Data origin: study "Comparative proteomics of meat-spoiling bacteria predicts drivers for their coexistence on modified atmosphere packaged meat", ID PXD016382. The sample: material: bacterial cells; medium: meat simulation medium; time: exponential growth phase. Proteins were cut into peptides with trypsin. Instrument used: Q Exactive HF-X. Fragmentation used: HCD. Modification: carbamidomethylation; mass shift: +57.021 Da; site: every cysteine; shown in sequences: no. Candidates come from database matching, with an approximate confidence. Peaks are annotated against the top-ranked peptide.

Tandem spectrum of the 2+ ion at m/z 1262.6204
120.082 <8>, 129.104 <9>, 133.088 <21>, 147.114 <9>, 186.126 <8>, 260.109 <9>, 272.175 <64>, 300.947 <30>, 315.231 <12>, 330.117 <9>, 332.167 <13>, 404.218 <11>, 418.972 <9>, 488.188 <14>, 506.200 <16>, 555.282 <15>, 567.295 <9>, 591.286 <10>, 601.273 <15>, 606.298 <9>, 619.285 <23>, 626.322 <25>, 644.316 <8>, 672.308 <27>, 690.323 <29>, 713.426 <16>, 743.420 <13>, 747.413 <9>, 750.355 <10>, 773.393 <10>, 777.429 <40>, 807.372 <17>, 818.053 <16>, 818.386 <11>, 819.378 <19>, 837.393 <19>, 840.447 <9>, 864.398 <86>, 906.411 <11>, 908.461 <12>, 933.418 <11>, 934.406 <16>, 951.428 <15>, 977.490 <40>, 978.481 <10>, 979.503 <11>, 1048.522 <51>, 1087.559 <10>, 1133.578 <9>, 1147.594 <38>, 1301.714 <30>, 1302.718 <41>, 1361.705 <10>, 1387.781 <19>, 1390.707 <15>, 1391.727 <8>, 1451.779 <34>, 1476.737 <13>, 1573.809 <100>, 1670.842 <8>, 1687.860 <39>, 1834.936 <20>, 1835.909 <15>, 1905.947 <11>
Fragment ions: y1 (147.114), y4 (404.218), y6 (606.298), y8 (750.355), y9 (807.372), y10 (864.398), y11 (977.490), y12 (1048.522), y13 (1147.594), y15 (1361.705), y16 (1476.737), y17 (1573.809), y18 (1687.860), y19 (1834.936), y20 (1905.947), b5 (506.200), b6 (619.285), b7 (690.323), b8 (837.393), b9 (951.428), y1-H2O (129.104), y18-NH3 (1670.842), b5-H2O (488.188), b6-CH4SO (555.282), b6-H2O (601.273), b7-CH4SO (626.322), b7-H2O (672.308), b8-CH4SO (773.393), b8-H2O (819.378), b9-H2O (933.418), b9-NH3 (934.406), a6 (591.286), internal AM[+15.9949]L (332.167), immonium F (120.082)
Rank 1: GTEAM[+15.9949]LAFNPDTIVALGGGSAMDAAK, very strong, 99%
Mods: oxidation on M5
Chemical formula: C107H174N28O38S2
Theoretical neutral mass: 2523.1985 Da
Backbone bonds with an ion: 16 of 25
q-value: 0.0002
From protein: Aldehyde-alcohol dehydrogenase (adhE, A0AAW9JXB7)
Protein positions: 538-563
Organism: Carnobacterium maltaromaticum
Precursor neutral mass: 2523.226 Da
Order not fixed by the main ion series: G1-M5, T12-I13, G19-S20, A21-M22, D23-A25